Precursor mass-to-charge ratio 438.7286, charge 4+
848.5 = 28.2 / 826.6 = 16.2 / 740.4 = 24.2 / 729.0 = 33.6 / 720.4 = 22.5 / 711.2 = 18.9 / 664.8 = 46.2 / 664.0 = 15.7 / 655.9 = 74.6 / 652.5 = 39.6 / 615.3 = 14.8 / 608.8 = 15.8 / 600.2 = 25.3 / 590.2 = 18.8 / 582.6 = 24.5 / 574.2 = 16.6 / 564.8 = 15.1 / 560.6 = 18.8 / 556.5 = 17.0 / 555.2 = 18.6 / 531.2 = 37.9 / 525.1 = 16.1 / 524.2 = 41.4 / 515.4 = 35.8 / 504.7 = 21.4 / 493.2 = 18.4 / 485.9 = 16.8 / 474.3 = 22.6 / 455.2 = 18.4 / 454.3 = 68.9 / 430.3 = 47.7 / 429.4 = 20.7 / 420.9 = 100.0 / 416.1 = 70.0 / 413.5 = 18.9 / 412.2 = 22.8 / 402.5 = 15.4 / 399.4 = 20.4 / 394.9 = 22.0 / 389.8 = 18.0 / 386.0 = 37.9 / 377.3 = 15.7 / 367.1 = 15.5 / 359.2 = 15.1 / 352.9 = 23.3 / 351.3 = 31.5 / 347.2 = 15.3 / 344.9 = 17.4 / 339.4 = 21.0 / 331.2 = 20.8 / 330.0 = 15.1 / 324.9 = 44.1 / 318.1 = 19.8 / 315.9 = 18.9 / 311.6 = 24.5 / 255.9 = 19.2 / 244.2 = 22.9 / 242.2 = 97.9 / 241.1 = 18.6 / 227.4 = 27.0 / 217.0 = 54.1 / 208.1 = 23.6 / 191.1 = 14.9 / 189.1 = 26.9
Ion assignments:
242.2,y2+ +SK[Label:13C(6)15N(2)]
454.3,y4+ +PD
590.2,y5+ +K[Label:13C(6)15N(2)]
848.5,y7+ +EE
664.8,y11++
208.1,b2+ +AK[Label:13C(6)15N(2)]
455.2,y4+ isotope
Putative IDs:
1. AK[Label:13C(6)15N(2)]SEENTK[Label:13C(6)15N(2)]EEK[Label:13C(6)15N(2)]PDSK[Label:13C(6)15N(2)] - 99%
Modifications: a heavy SILAC label on K2, a heavy SILAC label on K8, a heavy SILAC label on K11 and a heavy SILAC label on K15 | Monoisotopic mass: 1750.8891 Da | Precursor mass error: -2.2 ppm | Bond coverage: 6 of 14 | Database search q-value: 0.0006 | Observed mass: 1750.885 Da

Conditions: Source organism: Homo sapiens. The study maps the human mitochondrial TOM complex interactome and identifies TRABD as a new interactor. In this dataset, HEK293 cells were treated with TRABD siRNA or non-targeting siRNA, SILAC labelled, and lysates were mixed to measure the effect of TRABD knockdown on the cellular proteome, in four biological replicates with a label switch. Sample details: strain: HEK293 Flp-In T-REx; material: whole cell lysate; medium: SILAC DMEM high glucose with 10% dialyzed FBS; time: 72 h after siRNA transfection; silac mix: TRABD siRNA versus non-targeting siRNA. Proteins were proteolysed with trypsin. Instrument: Orbitrap Ascend (fragmentation by HCD). Low-resolution MS/MS; allow 0.5 m/z on fragment masses.